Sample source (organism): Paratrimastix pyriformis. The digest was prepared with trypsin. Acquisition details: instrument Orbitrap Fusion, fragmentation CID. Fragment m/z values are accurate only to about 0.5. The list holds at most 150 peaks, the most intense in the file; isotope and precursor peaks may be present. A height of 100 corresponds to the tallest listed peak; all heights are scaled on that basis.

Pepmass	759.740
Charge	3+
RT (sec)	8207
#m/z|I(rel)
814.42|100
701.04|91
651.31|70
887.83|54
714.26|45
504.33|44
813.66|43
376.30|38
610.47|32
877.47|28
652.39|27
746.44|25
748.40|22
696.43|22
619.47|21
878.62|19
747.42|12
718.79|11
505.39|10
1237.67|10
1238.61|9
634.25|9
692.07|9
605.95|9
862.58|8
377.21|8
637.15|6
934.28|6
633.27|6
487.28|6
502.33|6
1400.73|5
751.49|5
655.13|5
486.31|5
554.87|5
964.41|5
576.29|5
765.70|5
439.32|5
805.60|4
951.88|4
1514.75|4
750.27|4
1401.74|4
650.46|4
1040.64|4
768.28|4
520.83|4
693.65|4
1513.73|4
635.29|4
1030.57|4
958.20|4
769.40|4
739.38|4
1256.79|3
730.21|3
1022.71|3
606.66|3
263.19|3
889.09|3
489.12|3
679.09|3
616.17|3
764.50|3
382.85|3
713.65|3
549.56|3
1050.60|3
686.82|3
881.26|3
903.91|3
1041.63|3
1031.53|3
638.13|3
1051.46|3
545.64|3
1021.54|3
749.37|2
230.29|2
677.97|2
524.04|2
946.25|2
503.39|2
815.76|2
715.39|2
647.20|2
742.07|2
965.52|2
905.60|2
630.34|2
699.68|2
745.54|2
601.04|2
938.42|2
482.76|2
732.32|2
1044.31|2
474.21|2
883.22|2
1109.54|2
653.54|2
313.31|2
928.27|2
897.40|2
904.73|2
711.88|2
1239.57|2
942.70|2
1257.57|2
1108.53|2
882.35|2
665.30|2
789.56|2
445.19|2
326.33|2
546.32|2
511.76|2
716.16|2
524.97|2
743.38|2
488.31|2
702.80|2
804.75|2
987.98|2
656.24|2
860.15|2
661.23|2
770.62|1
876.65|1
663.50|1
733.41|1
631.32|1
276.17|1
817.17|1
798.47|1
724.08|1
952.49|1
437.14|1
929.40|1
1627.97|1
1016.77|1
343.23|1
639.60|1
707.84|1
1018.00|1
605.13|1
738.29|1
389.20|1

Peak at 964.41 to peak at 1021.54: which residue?
Difference 57.13, in line with glycine (G) (residue mass 57.02).

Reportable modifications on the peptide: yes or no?
Yes, record a TMT 6/10/11-plex tag on the N-terminus and a TMT 6/10/11-plex tag on K17.

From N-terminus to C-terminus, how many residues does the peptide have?
It contains 17 residues.

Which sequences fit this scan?
[+229.1629]-AGSMGIMSGSEYLIFQK[+229.1629]
Assignment confidence: secure, 99%
Also possible: -

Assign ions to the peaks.
376.30,y1
377.21,y1 isotope
482.76,b8^2+
486.31,y2-H2O
487.28,y2-NH3
488.31,y2-NH3 isotope
504.33,y2
505.39,y2 isotope
520.83,y6^2+
554.87,b10^2+
576.29,b4
610.47,b11-H2O^2+
619.47,b11^2+
633.27,b5
651.31,y3
652.39,y3 isotope
692.07,b12-H2O^2+ or y10-H2O^2+
701.04,y10^2+ or b12^2+
746.44,b6
747.42,b6 isotope
748.40,b13-H2O^2+
764.50,y4
813.66,b14^2+
877.47,b7
878.62,b7 isotope
887.83,b15^2+
964.41,b8
965.52,b8 isotope
1021.54,b9
1040.64,y6
1041.63,y6 isotope
1237.67,b11
1238.61,b11 isotope
1256.79,y8
1513.73,b13

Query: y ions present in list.
y1, y2, y3, y4, y6 and y8.